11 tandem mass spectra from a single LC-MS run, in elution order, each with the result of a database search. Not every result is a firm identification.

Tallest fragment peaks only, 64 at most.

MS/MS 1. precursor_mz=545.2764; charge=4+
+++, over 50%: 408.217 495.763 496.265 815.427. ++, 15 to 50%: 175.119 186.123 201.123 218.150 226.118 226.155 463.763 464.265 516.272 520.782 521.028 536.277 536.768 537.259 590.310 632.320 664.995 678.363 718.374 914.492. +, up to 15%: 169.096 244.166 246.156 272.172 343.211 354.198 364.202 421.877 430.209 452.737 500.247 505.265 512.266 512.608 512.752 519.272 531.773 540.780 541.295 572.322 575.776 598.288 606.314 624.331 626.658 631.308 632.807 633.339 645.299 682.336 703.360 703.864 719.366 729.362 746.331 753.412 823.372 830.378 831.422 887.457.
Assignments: 218.15 y2 +AK, 519.27 y5 +TAE, 590.31 y6 +A, 718.37 y7 +Q, 815.43 y8 +P, 408.22 y8(2+), 914.49 y9 +V, 572.32 y11(2+) +TK, 678.36 y13(2+) +PD, 665.00 y19(3+), 186.12 b2 +GK, 823.37 b8, 632.81 b12(2+), 682.34 b13(2+) +V, 201.12 y2-NH3, 169.10 b2-NH3, 500.25 b6-H3PO4, 520.78 precursor-H3PO4(4+), 541.30 PDTKV internal, 598.29 PQATAE internal, 521.03 precursor-H3PO4(4+) isotope
Matches:
- GKSASS(ph)PKPDTKVPQATAEAK (55%)
- GKSAS(ph)SPKPDTKVPQATAEAK (25%)
- GKS(ph)ASSPKPDTKVPQATAEAK (20%)
The peaks do not settle the modification site.
From protein: Cell cycle exit and neuronal differentiation protein 1 (Cend1, Q9JKC6)
Species: Mus musculus

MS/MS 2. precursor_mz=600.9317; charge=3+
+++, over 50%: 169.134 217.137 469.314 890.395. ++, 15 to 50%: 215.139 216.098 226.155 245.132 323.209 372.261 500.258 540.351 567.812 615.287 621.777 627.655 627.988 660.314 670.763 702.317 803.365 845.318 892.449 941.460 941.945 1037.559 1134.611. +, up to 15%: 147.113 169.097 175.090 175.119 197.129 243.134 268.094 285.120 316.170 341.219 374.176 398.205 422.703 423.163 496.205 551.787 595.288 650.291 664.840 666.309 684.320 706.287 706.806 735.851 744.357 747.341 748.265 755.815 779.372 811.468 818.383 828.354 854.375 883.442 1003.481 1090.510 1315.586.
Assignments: 175.12 y1 +R, 500.26 y4 +TSH, 615.29 y5 +D, 702.32 y6 +S, 803.37 y7 +T, 890.40 y8 +S, 1003.48 y9 +L, 1090.51 y10 +S, 216.10 b2 +SQ, 744.36 y14-H3PO4(2+), 285.12 b3-H3PO4, 398.21 b4-H3PO4
Matches:
- SQS(ph)LTNSLSTSDTSHR (90%)
- SQSLT(ph)NSLSTSDTSHR (5%)
The peaks do not settle the modification site.
Elemental formula: C67H114N23O33P
Precursor error: +2.5 ppm
Explained intensity: 20%
From protein: Synapsin-3 (Syn3, Q8JZP2)
Species: Mus musculus
Order taken from the database: S1-Q2, S3-N6, T13-H15

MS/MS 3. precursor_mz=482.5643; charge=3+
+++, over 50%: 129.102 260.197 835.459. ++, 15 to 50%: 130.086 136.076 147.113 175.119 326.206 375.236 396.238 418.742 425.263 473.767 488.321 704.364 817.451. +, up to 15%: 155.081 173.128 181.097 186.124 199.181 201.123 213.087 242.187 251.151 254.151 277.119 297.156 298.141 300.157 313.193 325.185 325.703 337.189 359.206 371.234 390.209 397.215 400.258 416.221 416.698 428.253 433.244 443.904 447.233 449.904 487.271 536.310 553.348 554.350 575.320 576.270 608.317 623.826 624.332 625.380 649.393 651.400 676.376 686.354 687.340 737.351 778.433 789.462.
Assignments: 175.12 y1 +R, 375.24 y3 +SL, 488.32 y4 +L, 625.38 y5 +H, 313.19 y5(2+), 418.74 y8(2+) +GPG, 487.27 y9(2+) +H, 623.83 y12-H3PO4(2+), 449.90 precursor-H3PO4(3+), 624.33 y12-H3PO4(2+) isotope
Matches:
- TGS(ph)FHGPGHLSLR (75%)
- T(ph)GSFHGPGHLSLR (10%)
The peaks do not settle the modification site.
From protein: Rho GTPase-activating protein 7 (Dlc1, Q9R0Z9)
Species: Mus musculus
Likely also present: KGEIFELK (2+), giving 147.11 y1, 186.12 b2, 260.20 y2, 428.25 b4, 536.31 y4, 575.32 b5, 649.39 y5, 704.36 b6, 778.43 y6, 817.45 b7, 835.46 y7

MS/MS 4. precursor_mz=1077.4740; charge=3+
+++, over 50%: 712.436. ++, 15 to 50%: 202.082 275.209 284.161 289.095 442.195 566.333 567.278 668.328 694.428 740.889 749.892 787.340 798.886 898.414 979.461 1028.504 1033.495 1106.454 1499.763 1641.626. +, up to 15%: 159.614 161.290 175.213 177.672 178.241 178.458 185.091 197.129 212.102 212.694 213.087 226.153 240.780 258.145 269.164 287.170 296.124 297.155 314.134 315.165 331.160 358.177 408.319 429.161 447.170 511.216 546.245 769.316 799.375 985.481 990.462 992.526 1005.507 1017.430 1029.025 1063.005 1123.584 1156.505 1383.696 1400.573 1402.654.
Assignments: 275.21 y2 +KK, 712.44 y6, 1402.65 y12, 798.89 y14(2+) +PP, 1063.01 y19(2+), 202.08 b3 +GGS, 315.17 b4 +L, 1106.45 b11, 694.43 y6-H2O, 1033.50 y9-H2O, 749.89 y14-H3PO4(2+), 297.16 b4-H2O, 258.15 GSL internal, 296.12 TDP-H2O internal, 314.13 TDP internal, 358.18 PPY internal, 429.16 TDPD internal, 442.20 PDTQ internal, 447.17 GC(cam)QT internal, 546.25 PPYMG internal, 566.33 PPKDK internal
Matches:
- GGSLGC(cam)QTETDPDTQSPPYMGATS(ph)PPKDKK (50%)
- anything else (50%)

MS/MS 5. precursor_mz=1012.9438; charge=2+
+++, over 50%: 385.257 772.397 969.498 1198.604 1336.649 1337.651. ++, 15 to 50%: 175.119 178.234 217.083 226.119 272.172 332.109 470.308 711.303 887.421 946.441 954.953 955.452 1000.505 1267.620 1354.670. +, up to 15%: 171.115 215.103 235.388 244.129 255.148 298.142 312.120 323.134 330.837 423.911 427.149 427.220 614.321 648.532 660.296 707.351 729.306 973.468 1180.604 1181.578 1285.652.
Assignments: 175.12 y1 +R, 272.17 y2 +P, 385.26 y3 +L, 614.32 y5 +ND, 772.40 y7 +SA, 887.42 y8 +D, 1000.51 y9 +L, 1198.60 y11 +PT, 215.10 b2 +(ac)-AT, 255.15 y2-NH3, 1180.60 y11-H2O, 1181.58 y11-NH3, 1267.62 y12-H2O, 1354.67 y13-H3PO4, 312.12 b3-H2O, 427.15 b4-H2O, 729.31 b7-H3PO4, 217.08 TD internal, 244.13 DK internal, 332.11 TDD internal, 427.22 PTLD internal
Matches:
- (ac)-ATDDKS(ph)SPTLDSANDLPR (60%)
- (ac)-ATDDKSS(ph)PTLDSANDLPR (35%)
The peaks do not settle the modification site.
From protein: 1-phosphatidylinositol 3-phosphate 5-kinase (Pikfyve, Q9Z1T6)
Species: Mus musculus

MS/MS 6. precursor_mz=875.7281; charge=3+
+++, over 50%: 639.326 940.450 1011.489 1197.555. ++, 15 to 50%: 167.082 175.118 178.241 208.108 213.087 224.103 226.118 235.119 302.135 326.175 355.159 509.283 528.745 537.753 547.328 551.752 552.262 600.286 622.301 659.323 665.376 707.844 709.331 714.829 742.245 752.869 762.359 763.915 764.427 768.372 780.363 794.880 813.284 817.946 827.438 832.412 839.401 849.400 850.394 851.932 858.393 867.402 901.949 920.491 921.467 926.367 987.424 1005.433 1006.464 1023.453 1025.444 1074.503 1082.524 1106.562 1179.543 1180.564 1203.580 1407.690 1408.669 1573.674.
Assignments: 175.12 y1 +R, 639.33 y5, 768.37 y6 +E, 839.40 y7 +A, 940.45 y8 +T, 1011.49 y9 +A, 1082.52 y10 +A, 1197.56 y11 +D, 1407.69 y13 +PI, 752.87 y14(2+) +P, 302.14 b3 +ETA, 709.33 b7, 780.36 b8 +A, 867.40 b9 +S, 622.30 y5-NH3, 1179.54 y11-H2O, 213.09 b2-H2O, 355.16 b4-H2O, 762.36 b8-H2O, 1023.45 b11-H3PO4
Matches:
- ETAAAHQASSS(ph)PPIDAATAEPYGFR (75%)
- ETAAAHQASS(ph)SPPIDAATAEPYGFR (20%)
- ETAAAHQAS(ph)SSPPIDAATAEPYGFR (5%)
The peaks do not settle the modification site.
From protein: Microtubule-associated protein 1B (Map1b, P14873)
Species: Mus musculus

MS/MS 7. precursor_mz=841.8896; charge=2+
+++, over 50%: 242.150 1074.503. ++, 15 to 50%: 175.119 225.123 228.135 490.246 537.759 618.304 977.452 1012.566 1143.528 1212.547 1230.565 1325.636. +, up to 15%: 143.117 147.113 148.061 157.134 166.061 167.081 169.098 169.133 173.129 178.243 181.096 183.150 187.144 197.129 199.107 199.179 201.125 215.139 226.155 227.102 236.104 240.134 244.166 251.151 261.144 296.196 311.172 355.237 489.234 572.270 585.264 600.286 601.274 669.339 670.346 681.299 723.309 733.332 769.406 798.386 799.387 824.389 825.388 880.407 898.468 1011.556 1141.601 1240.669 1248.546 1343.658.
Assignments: 175.12 y1 +R, 490.25 y4 +PMS, 618.30 y5 +Q, 733.33 y6 +D, 880.41 y7 +F, 977.45 y8 +P, 489.23 y8(2+), 1074.50 y9 +P, 537.76 y9(2+), 242.15 b2 +LQ, 355.24 b3 +I, 600.29 y5-H2O, 601.27 y5-NH3, 1143.53 y10-H3PO4, 572.27 y10-H3PO4(2+), 1230.57 y11-H3PO4, 1343.66 y12-H3PO4, 225.12 b2-NH3, 173.13 IS-CO internal, 201.13 IS internal, 585.26 PPFDQ internal
Matches:
- LQISS(ph)PPFDQPMSR (99%)
Elemental formula: C70H112N19O25PS
Precursor error: +6.6 ppm
Explained intensity: 54%
From protein: Cyclin-dependent kinase 17 (Cdk17, Q8K0D0)
Species: Mus musculus
Order taken from the database: L1-Q2, S4-S5, P11-S13

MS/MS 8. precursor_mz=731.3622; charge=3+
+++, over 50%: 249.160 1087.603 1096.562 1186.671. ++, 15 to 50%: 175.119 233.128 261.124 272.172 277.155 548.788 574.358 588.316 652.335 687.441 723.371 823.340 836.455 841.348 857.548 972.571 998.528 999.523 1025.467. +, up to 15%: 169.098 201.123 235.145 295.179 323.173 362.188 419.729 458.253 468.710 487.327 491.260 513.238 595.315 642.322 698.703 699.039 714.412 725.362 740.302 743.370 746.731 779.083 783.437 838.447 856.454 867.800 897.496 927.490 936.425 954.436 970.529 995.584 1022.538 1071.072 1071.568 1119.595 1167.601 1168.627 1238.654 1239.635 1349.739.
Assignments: 175.12 y1 +R, 272.17 y2 +P, 458.25 y3 +W, 595.32 y4 +H, 652.34 y5 +G, 723.37 y6 +A, 362.19 y6(2+), 836.46 y7 +L, 999.52 y8 +Y, 1096.56 y9 +P, 548.79 y9(2+), 1167.60 y10 +A, 1238.65 y11 +A, 740.30 b6, 841.35 b7 +T, 954.44 b8 +L, 1025.47 b9 +A, 513.24 b9(2+), 642.32 b6-H3PO4, 743.37 b7-H3PO4, 823.34 b7-H2O, 856.45 b8-H3PO4, 936.43 b8-H2O, 468.71 b8-H2O(2+), 927.49 b9-H3PO4, 998.53 b10-H3PO4, 698.70 precursor-H3PO4(3+), 725.36 precursor-H2O(3+), 169.10 AP internal, 201.12 SL internal, 233.13 PY-CO internal, 249.16 YL-CO internal, 261.12 PY internal, 277.16 YL internal, 699.04 precursor-H3PO4(3+) isotope
Matches:
- RTS(ph)SLDTLAAPYLAGHWPR (40%)
- RTSS(ph)LDTLAAPYLAGHWPR (35%)
- RT(ph)SSLDTLAAPYLAGHWPR (20%)
The peaks do not settle the modification site.
From protein: Protein FAM117B (Fam117b, Q3U3E2)
Species: Mus musculus

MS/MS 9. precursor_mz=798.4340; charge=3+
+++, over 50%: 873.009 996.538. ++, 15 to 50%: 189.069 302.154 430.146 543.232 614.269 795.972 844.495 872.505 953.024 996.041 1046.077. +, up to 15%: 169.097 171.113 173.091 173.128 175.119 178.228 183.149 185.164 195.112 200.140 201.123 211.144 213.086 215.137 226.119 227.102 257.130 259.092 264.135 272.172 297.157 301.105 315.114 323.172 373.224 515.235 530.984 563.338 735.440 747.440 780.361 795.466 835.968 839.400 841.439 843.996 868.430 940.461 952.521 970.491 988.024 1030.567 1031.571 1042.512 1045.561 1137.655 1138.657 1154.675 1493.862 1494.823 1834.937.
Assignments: 175.12 y1 +R, 272.17 y2 +P, 844.00 y14(2+), 952.52 y16(2+) +GC(cam), 996.04 y17(2+) +S, 302.15 b3 +VMA
Matches:
- VMATSGC(cam)AAIRFIIRHTHVPR (90%)
Elemental formula: C104H173N35O26S2
Precursor error: +2.9 ppm
Explained intensity: 13%
From protein: CLIP-associating protein 2 (Clasp2, Q8BRT1)
Species: Mus musculus
Order taken from the database: V1-A3, G6-C7, A8-V19

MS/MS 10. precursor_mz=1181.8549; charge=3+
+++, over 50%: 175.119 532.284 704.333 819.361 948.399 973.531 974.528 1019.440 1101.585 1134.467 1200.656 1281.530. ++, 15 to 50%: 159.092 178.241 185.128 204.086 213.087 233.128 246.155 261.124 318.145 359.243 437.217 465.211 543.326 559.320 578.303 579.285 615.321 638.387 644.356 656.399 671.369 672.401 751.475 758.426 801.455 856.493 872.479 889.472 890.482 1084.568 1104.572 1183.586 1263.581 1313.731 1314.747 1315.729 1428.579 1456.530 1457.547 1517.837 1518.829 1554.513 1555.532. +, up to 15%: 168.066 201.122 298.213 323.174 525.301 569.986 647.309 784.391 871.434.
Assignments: 175.12 y1 +R, 246.16 y2 +A, 359.24 y3 +I, 559.32 y5 +AE, 672.40 y6 +I, 801.46 y7 +E, 872.48 y8 +A, 973.53 y9 +T, 1101.59 y10 +Q, 1200.66 y11 +V, 1313.73 y12 +I, 1517.84 y14 +GF, 889.47 y16(2+) +PY, 1554.51 b13, 1084.57 y10-NH3, 1456.53 b13-H3PO4, 318.15 PYG internal, 465.21 PYGF internal, 974.53 y9 isotope, 1518.83 y14 isotope
Matches:
- S(ph)QGPRDTDDDEEEPDPYGFIVQTAEIAEIAR (75%)
- SQGPRDT(ph)DDDEEEPDPYGFIVQTAEIAEIAR (15%)
The peaks do not settle the modification site.
From protein: Centrosomal protein of 170 kDa protein B (Cep170b, Q80U49)
Species: Mus musculus

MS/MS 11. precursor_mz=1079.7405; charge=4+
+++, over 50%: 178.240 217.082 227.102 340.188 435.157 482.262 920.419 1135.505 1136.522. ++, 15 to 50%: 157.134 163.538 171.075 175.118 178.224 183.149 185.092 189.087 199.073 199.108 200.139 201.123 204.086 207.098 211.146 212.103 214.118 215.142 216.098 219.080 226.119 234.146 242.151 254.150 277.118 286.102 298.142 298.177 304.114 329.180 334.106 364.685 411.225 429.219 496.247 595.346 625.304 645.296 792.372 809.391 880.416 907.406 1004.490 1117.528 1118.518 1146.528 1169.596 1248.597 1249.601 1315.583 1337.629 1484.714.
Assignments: 207.10 y2 +TS, 185.09 b2 +SP, 298.18 b3 +L, 429.22 b4 +M, 645.30 b6 +SE, 792.37 b7 +F, 920.42 b8 +Q, 1135.51 b10 +SQ, 1248.60 b11 +I, 189.09 y2-H2O, 304.11 y3-H2O, 435.16 y4-H2O, 1136.52 y21-H3PO4(2+), 340.19 PEL internal, 411.23 PELA internal, 482.26 PELAA internal, 595.35 PELAAI internal, 1249.60 b11 isotope
Matches:
- SPLMSEFQSQISSNPELAAIFESIQKDSSSTNLES(ph)MDTS (20%)
- SPLMSEFQSQISSNPELAAIFES(ph)IQKDSSSTNLESMDTS (10%)
- SPLMSEFQSQISSNPELAAIFESIQKDSSS(ph)TNLESMDTS (10%)
- SPLMSEFQSQISSNPELAAIFESIQKDSS(ph)STNLESMDTS (10%)
- anything else (50%)
The peaks do not settle the modification site.

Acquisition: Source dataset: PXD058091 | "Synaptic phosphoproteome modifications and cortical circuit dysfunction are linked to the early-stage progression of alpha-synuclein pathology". Sample: Mus musculus. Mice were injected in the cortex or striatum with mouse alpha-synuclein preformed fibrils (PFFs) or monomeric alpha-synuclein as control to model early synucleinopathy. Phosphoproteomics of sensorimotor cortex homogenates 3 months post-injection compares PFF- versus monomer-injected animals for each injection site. Recorded for this sample: strain: C57; material: sensorimotor cortex homogenate; treatment: monomeric alpha-synuclein (control); time: 3 months post-injection; extract: phosphopeptide enrichment (PolyMAC). For digestion, trypsin was used. Tandem mass spectra were obtained on Orbitrap Fusion Lumos by means of HCD fragmentation.